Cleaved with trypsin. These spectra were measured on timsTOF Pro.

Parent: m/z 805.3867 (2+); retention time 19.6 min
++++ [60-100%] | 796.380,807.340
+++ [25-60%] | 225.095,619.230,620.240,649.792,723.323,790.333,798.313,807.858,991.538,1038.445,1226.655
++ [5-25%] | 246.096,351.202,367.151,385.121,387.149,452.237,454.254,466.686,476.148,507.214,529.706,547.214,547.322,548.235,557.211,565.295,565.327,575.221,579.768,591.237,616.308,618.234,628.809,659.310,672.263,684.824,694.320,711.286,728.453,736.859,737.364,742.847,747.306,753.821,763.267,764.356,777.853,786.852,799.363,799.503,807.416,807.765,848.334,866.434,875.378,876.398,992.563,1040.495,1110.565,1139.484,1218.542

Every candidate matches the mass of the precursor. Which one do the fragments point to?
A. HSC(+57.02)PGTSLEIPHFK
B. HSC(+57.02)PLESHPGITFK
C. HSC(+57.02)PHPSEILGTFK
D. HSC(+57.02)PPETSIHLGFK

Option: C; peptide: HSC(+57.02)PHPSEILGTFK. Looking at matched b and y ions, we get 3 for A, 4 for B, 8 for C and 4 for D.

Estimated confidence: 99%
Ion assignments: {"225.095": "b2", "385.121": "b3", "452.237": "y4", "466.686": "b8^2", "547.322": "y5-18", "565.327": "y5", "579.768": "b10^2", "591.237": "a5", "619.230": "b5", "649.792": "b12-18^2", "684.824": "y12-17^2", "723.323": "b13-18^2", "736.859": "y13^2", "737.364": "y13^2+i", "796.380": "prec-18^2", "991.538": "y9", "1110.565": "y10-18"}